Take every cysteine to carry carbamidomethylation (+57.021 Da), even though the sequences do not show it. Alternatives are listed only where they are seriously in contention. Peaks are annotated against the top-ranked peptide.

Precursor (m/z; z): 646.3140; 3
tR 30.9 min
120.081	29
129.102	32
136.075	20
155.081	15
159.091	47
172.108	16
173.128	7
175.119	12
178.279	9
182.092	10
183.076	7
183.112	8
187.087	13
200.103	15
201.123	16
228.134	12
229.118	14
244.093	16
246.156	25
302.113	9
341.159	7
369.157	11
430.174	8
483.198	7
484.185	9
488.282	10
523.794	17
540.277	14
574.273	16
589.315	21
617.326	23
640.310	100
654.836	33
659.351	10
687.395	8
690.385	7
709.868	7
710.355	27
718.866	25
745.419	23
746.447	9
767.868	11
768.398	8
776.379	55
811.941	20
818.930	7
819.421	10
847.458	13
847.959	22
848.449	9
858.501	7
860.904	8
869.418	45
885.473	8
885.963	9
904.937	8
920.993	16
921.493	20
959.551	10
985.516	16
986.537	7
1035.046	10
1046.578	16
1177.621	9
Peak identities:
- precursor-H2O 3+, 640.310
- y13 2+, 776.379
- imm(W), 159.091
- y14 2+, 869.418
- y11 2+, 654.836
- y12-NH3 2+, 710.355
- y2, 246.156
- y12 2+, 718.866
- y5, 617.326
- y6, 745.419
- y10 2+, 589.315
- y9 2+, 523.794
- y9, 1046.578
- a2, 172.108
- internal-DQ, 244.093
- b2, 200.103
- y1, 175.119
- y13-NH3 2+, 767.868
- b3-NH3, 369.157
- y4, 488.282
- b2-H2O, 182.092
- y8, 959.551
- y10, 1177.621
- internal-WD, 302.113
- b4-NH3, 484.185
- y14-NH3 2+, 860.904
- y15 2+, 904.937
- internal-WDQ, 430.174
- y7, 858.501
- b4-H2O, 483.198
- b2-NH3, 183.076
Candidate: QAWDQMMSTLKELEAR
Confidence in the match: confident
Mods: none; Molecular formula: C82H133N23O27S2; Calculated monoisotopic mass: 1935.9183 Da; Precursor mass error: +1.0 ppm; Explained intensity: 60%; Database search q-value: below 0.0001; Protein's organism: Mus musculus; Measured neutral mass: 1935.920 Da

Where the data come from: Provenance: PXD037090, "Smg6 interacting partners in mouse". Sample source (organism): Mus musculus. Enzymatic digestion was performed using trypsin. Instrument used: LTQ Orbitrap Elite. Fragmentation used: HCD.